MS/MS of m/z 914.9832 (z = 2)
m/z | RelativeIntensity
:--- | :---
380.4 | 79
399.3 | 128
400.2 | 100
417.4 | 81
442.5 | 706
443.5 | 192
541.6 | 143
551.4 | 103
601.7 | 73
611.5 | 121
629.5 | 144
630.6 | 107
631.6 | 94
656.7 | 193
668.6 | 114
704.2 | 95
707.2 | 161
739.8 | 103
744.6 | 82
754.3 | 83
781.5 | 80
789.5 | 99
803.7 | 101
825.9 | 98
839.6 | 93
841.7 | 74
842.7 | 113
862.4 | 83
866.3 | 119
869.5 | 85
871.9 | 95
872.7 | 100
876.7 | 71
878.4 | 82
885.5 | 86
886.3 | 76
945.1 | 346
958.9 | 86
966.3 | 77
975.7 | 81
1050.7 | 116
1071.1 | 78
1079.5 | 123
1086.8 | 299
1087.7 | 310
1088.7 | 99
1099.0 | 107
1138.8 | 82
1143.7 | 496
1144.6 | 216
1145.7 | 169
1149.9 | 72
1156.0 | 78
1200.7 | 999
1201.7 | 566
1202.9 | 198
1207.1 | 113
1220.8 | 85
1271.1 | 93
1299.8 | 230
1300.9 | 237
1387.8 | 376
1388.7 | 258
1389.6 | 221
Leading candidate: DSTILVGGPFWDVPLGR
Confidence: very strong, 99%
Chemical formula: C85H129N21O24; Theoretical neutral mass: 1827.9519 Da; Precursor error: -0.0 ppm; Share of listed intensity explained: 51%; Backbone bonds with an ion: 8 of 16; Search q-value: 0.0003; Measured neutral mass: 1827.952 Da
Ions assigned:
ion	m/z
y_4+	442.5
y_5+ +V	541.6
y_7+ +WD	842.7
y_9+ +PF	1086.8
y_10+ +G	1143.7
y_11+ +G	1200.7
y_12+ +V	1299.8
y_13++ +L	707.2
b_4+	417.4
b_6+ +LV	629.5
b_13+	1387.8
b_4-H2O+	399.3
b_6-H2O+	611.5
b_7-H2O+	668.6
y_4+ isotope	443.5
y_10+ isotope	1144.6
y_11+ isotope	1201.7
b_13+ isotope	1388.7

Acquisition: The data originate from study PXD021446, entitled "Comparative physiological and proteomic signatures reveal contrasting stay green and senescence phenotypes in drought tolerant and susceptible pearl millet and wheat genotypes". Species in the dataset: Triticum aestivum and [Pennisetum] glaucum subsp. monodii. Digestion: trypsin. Run on LTQ Orbitrap Elite, fragmented with CID. Low-resolution MS/MS; allow 0.5 m/z on fragment masses.